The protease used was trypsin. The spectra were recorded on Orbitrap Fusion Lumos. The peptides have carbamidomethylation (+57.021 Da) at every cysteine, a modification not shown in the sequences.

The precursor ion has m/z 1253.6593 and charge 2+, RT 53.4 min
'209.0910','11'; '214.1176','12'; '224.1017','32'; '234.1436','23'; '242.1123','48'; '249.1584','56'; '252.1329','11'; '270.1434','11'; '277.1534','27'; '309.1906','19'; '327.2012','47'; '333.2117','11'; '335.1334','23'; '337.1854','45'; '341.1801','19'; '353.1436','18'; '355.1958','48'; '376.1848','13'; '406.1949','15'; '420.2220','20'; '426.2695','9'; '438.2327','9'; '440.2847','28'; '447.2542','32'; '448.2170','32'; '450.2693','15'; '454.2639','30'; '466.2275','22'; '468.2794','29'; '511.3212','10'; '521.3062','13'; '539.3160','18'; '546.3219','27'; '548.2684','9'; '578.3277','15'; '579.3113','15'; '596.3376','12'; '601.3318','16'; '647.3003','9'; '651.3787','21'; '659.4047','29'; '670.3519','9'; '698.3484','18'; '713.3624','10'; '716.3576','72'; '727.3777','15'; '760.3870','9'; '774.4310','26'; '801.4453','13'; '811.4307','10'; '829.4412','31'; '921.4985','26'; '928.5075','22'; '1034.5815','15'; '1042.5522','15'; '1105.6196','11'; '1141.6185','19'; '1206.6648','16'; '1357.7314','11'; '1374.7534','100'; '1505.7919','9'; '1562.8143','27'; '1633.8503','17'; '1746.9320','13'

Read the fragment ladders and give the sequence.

Precursor m/z 1253.6593, charge 2+, neutral mass 2505.304 Da.

y ions, from the C-terminus, starting at water plus a proton (19.018):
y2 234.1436: +215.1258 = a gap that could be K + S
y3 333.2117: +99.0681 = V
y4 447.2542: +114.0425 = N
y5 546.3219: +99.0677 = V
y6 659.4047: +113.0828 = L/I
y7 774.4310: +115.0263 = D
y8 921.4985: +147.0675 = F
y9 1034.5815: +113.0830 = L/I
y10 1105.6196: +71.0381 = A
y11 1206.6648: +101.0452 = T
y13 1374.7534: +168.0886 = a gap that could be A + P
y14 1505.7919: +131.0385 = M
y15 1562.8143: +57.0224 = G
y16 1633.8503: +71.0360 = A
y17 1746.9320: +113.0817 = L/I
Step from the last y ion to MH+: 759.38 = a gap, not read here

Here is the b series, read from the N-terminus and starting from a proton (1.007):
b2 277.1534: +276.1461 = a gap that could be L/I + Y
b3 406.1949: +129.0415 = E
b? 647.3003: +241.1054 = a gap, not read here
b? 760.3870: +113.0867 = L/I

Result: (276.1461 Da)E(241.1054 Da)LLAGM(168.0886 Da)TALFDLVNV(215.1258 Da), incomplete where a mass is shown. Leu and Ile weigh the same, so both are written L.

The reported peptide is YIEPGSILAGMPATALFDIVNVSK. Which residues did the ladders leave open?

YI accounts for the 276.1461 gap (calc. 276.147).
PGS accounts for the 241.1054 gap (calc. 241.106).
PA accounts for the 168.0886 gap (calc. 168.090).
SK accounts for the 215.1258 gap (calc. 215.127).
The peptide's calculated mass is 2505.319 Da.

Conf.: 99%
Assignments: PGS-H2O internal (224.1017), y2 (234.1436), PGS internal (242.1123), a2 (249.1584), PAT-H2O internal (252.1329), PAT internal (270.1434), b2 (277.1534), IVN internal (327.2012), y3 (333.2117), PATA internal (341.1801), PGSI internal (355.1958), LFD internal (376.1848), b3 (406.1949), IVNV internal (426.2695), y4 (447.2542), PATAL internal (454.2639), PGSIL internal (468.2794), PGSILA internal (539.3160), y5 (546.3219), PATALF internal (601.3318), b6 (647.3003), y6 (659.4047), b7 (760.3870), y7 (774.4310), y8 (921.4985), y9 (1034.5815), y21-NH3++ (1042.5522), y10 (1105.6196), y11 (1206.6648), y13-NH3 (1357.7314), y13 (1374.7534), y14 (1505.7919), y15 (1562.8143), y16 (1633.8503), y17 (1746.9320)